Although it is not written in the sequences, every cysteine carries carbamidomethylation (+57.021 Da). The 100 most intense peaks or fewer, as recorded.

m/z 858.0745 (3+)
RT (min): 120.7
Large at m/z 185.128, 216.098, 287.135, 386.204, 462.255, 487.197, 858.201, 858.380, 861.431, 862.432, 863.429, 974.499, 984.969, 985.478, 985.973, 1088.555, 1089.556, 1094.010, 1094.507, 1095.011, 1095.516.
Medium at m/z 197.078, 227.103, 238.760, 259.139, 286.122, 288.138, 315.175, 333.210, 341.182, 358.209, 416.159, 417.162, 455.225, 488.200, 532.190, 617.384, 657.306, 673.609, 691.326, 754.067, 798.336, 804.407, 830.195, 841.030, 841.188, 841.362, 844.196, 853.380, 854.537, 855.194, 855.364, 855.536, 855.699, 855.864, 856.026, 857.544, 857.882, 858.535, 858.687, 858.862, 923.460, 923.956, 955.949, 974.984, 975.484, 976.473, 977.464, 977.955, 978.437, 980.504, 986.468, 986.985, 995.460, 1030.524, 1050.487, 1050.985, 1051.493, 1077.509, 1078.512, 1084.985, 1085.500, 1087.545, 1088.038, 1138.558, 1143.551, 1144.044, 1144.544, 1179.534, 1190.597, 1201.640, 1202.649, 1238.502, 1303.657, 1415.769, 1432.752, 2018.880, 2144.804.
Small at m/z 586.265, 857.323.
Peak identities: 216.098 b3, 259.139 a4, 286.122 int(MPG), 287.135 b4, 288.138 b4 iso1, 333.210 y3, 358.209 a5, 386.204 b5, 417.162 int(MPGM), 455.225 b6-H2O, 462.255 y4, 586.265 b7-H2O, 691.326 y6, 804.407 y7, 861.431 y8, 862.432 y8 iso1, 863.429 y8 iso2, 974.499 y9, 984.969 y18++, 985.478 y18++ iso1, 985.973 y18++ iso2, 986.468 y18++ iso3, 1050.487 y19++, 1050.985 y19++ iso1, 1051.493 y19++ iso2, 1085.500 y20-NH3++, 1088.555 y10, 1089.556 y10 iso1, 1094.010 y20++, 1094.507 y20++ iso1, 1095.011 y20++ iso2, 1095.516 y20++ iso3, 1143.551 y21++, 1201.640 y11, 1202.649 y11 iso1, 1415.769 y13
Sequences that fit:
  SGAAVSMPGMMDTILNLGLNDESVK and a sodium ion in place of a proton (+21.982 Da), position not fixed by the fragments - 0.90
Measured neutral mass: 2571.202 Da

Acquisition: Sample: Giardia lamblia ATCC 50803. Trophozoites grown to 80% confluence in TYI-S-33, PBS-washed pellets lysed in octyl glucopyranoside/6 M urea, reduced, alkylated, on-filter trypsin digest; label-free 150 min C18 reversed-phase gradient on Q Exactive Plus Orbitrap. Sample details: material: trophozoite cells; medium: TYI-S-33; strain: WB-C6; genotype: parental, metronidazole sensitive. Proteolytic enzyme: trypsin. Spectra from Q Exactive Plus, fragmentation method HCD.